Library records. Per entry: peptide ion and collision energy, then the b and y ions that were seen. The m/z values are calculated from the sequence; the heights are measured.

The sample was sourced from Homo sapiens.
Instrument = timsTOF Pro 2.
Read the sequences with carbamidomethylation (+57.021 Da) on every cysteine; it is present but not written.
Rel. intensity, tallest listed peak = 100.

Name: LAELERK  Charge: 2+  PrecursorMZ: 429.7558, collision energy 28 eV
303.21  32 = y2
314.17  7 = b3
427.26  2 = b4
432.26  41 = y3
674.38  100 = y5
745.42  49 = y6

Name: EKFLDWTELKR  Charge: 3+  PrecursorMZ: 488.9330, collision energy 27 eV
410.21  100 = b6^2+
416.30  17 = y3
530.79  84 = y8^2+
545.34  79 = y4
646.39  19 = y5
832.47  43 = y6
947.49  19 = y7
1060.58  21 = y8

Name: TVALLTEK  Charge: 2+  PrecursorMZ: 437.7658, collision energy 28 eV
272.16  24 = b3
276.16  46 = y2
377.20  48 = y3
490.29  42 = y4
603.37  57 = y5
674.41  45 = y6
773.48  100 = y7

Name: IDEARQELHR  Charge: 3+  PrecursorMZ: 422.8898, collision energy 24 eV
312.18  2 = y2
357.18  1 = b6^2+
419.74  3 = y6^2+
425.26  4 = y3
455.25  25 = y7^2+
519.78  35 = y8^2+
546.78  1 = b9^2+
554.30  3 = y4
577.29  100 = y9^2+
585.30  4 = b5
682.36  5 = y5
842.40  2 = b7
955.48  5 = b8

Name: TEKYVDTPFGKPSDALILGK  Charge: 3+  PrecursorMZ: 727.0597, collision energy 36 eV
317.22  59 = y3
359.19  45 = b3
419.20  43 = b7^2+
430.30  41 = y4
457.27  41 = y9^2+
467.73  38 = b8^2+
521.32  48 = y10^2+
522.26  20 = b4
543.39  21 = y5
549.83  52 = y11^2+
614.42  20 = y6
621.32  9 = b5
623.36  10 = y12^2+
633.82  23 = b11^2+
671.89  48 = y13^2+
682.35  20 = b12^2+
722.41  57 = y14^2+
729.45  29 = y7
736.35  9 = b6
779.93  16 = y15^2+
783.38  17 = b14^2+
816.48  26 = y8
829.46  38 = y16^2+
837.40  52 = b7
910.99  100 = y17^2+
913.54  47 = y9
975.04  30 = y18^2+
1081.52  17 = b9
1098.65  33 = y11
1138.54  33 = b10
1245.72  33 = y12
1266.64  34 = b11
1342.77  9 = y13
1443.82  8 = y14

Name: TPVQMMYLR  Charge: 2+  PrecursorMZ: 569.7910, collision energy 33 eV
298.18  6 = b3
426.23  22 = b4
451.27  37 = y3
557.28  16 = b5
582.31  17 = y4
688.32  28 = b6
713.35  83 = y5
841.41  100 = y6
940.47  60 = y7
1037.53  14 = y8

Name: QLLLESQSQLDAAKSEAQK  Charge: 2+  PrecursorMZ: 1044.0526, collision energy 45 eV
346.21  27 = y3
562.28  100 = y5
684.39  91 = b6
690.38  29 = y6
832.45  17 = y8
1255.65  14 = b11
1275.65  13 = y12
1490.74  13 = y14
1619.79  14 = y15

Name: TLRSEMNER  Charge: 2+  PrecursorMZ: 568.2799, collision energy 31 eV
371.24  100 = b3
418.20  15 = y3
549.24  46 = y4
587.31  45 = b5
678.29  32 = y5
718.36  12 = b6
765.32  30 = y6
832.40  83 = b7
921.42  27 = y7
961.44  56 = b8

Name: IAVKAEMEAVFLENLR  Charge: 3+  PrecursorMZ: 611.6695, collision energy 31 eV
402.25  100 = y3
531.29  100 = y4
644.37  19 = y5
791.44  76 = y6
890.51  17 = y7
1042.56  47 = b10

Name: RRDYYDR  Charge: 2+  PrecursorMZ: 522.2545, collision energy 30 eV
313.21  62 = b2
453.21  67 = y3
616.27  100 = y4
731.30  71 = y5
754.36  26 = b5
869.39  67 = b6

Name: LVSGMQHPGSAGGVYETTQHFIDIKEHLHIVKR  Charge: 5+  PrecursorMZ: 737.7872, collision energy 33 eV
515.37  45 = y4
516.31  45 = y8^2+
580.36  11 = y9^2+
616.31  11 = b6
636.90  100 = y10^2+
652.43  64 = y5
694.41  11 = y11^2+
750.95  44 = y12^2+
753.37  22 = b7
765.51  31 = y6
824.49  89 = y13^2+
893.02  23 = y14^2+
902.57  47 = y7
1007.57  10 = y16^2+
1058.09  55 = y17^2+
1122.62  44 = y18^2+
1149.55  11 = b22^2+

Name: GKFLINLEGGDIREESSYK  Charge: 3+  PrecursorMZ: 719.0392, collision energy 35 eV
446.28  75 = b4
484.24  45 = y4
506.26  27 = y8^2+
620.79  72 = y11^2+
685.32  43 = y12^2+
741.86  100 = y13^2+
742.33  24 = y6
771.92  62 = b14^2+
786.49  22 = b7
798.88  11 = y14^2+
855.42  37 = y15^2+
898.43  90 = y7
911.96  12 = y16^2+
923.47  64 = b17^2+
985.50  25 = y17^2+